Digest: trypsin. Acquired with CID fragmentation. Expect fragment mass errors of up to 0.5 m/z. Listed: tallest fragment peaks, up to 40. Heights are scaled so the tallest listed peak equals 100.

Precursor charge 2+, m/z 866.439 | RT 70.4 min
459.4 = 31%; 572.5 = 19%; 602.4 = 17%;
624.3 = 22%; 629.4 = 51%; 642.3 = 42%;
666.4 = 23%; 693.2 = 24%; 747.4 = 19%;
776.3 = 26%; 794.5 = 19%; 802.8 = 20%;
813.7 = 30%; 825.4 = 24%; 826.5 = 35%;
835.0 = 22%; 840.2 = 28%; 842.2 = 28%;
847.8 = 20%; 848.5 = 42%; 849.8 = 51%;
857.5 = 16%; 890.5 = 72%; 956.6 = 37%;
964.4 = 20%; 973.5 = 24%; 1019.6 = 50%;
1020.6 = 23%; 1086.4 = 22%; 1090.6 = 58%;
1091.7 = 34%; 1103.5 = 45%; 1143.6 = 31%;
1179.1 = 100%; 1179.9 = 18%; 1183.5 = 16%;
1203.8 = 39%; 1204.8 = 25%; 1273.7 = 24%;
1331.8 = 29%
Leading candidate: ATDIQLAENM(ox)GINGLR
Confidence: 99%
Mods: oxidation on M10; Share of listed intensity explained: 57%; Observed mass: 1730.863 Da
Fragment assignments: 459.4 (y_4), 572.5 (y_5), 602.4 (y_11²⁺), 624.3 (b_6-H2O), 629.4 (y_6), 642.3 (b_6), 666.4 (y_12²⁺), 776.3 (y_7), 825.4 (b_8-NH3), 857.5 (precursor-H2O²⁺), 890.5 (y_8), 956.6 (b_9), 1019.6 (y_9), 1020.6 (y_9+i), 1086.4 (b_10-NH3), 1090.6 (y_10), 1091.7 (y_10+i), 1103.5 (b_10), 1203.8 (y_11), 1204.8 (y_11+i), 1273.7 (b_12), 1331.8 (y_12)